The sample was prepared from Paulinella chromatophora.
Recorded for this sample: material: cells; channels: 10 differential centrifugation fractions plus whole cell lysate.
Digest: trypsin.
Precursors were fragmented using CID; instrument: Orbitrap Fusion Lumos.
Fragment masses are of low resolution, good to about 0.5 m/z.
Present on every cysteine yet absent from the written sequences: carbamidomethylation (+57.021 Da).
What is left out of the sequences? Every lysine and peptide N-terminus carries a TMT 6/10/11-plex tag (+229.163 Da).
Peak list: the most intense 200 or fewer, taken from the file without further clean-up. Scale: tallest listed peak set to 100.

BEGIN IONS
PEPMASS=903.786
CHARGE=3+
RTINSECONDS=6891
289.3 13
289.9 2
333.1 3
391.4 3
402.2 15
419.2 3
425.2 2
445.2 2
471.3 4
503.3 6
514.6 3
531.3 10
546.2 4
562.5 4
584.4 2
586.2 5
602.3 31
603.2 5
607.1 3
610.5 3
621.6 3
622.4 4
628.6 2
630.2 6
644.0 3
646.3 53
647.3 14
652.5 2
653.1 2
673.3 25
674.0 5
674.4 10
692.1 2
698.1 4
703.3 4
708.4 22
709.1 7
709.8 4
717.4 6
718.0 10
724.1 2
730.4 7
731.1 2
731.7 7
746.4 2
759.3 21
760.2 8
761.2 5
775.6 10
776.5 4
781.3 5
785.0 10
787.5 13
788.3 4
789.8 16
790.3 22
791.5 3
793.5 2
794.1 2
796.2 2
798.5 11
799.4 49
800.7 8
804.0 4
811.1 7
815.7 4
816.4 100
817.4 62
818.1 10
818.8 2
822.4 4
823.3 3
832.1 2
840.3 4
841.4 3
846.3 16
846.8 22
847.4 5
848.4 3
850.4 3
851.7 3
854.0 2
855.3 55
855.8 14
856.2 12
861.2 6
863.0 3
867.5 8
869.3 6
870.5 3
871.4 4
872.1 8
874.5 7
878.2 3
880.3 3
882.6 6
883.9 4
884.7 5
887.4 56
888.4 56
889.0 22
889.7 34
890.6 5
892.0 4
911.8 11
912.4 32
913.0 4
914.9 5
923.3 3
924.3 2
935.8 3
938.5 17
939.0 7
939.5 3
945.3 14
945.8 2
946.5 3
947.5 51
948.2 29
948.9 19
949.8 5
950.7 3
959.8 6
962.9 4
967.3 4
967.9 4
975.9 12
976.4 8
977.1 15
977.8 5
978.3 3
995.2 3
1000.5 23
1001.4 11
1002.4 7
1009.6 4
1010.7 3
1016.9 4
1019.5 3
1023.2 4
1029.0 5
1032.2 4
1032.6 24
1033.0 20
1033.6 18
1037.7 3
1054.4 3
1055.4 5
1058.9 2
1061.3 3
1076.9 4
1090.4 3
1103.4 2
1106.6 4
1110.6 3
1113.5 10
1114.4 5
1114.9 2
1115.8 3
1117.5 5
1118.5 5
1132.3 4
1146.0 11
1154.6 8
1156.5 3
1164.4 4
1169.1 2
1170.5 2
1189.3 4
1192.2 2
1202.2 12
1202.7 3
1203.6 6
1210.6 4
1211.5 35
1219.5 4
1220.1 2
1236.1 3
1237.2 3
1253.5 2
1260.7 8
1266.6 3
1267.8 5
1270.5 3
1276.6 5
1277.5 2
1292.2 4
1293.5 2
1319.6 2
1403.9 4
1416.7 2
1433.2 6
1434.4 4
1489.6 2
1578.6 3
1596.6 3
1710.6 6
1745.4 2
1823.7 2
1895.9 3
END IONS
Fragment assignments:
402.2 → y3
503.3 → b2
531.3 → y4
602.3 → b3
603.2 → b3 isotope
646.3 → y5
647.3 → y5 isotope
673.3 → b4
708.4 → b12-H2O²⁺
730.4 → b5
759.3 → y6
760.2 → y6 isotope
787.5 → b6
788.3 → b6 isotope
789.8 → b13-H2O²⁺
799.4 → b13²⁺ or y7-NH3
816.4 → y7
817.4 → y7 isotope
846.3 → b14-H2O²⁺
855.3 → b14²⁺
887.4 → y8
888.4 → b7
912.4 → b15²⁺
938.5 → b16-H2O²⁺
945.3 → b8
947.5 → b16²⁺
975.9 → b17²⁺
1000.5 → y9
1001.4 → y9 isotope
1032.6 → b18²⁺
1113.5 → y10
1114.4 → y10 isotope
1146.0 → b20-H2O²⁺ or b20-NH3²⁺
1154.6 → b20²⁺
1202.2 → b21-H2O²⁺
1211.5 → b21²⁺
Candidate sequences:
- CLVAGGTGPM(ox)DEYLLAGLDEINR, high, 99%
Modifications: oxidation on M10; Chemical formula: C113[13C]4H190N29[15N]O39S2; Matched intensity: 51%; Bonds covered: 16 of 22; Protein: Phycocyanin, alpha subunit (cpcA, B1X533); Precursor neutral mass: 2708.336 Da; Residues the ladder does not order: C1-L2, P9-Y13, N22-R23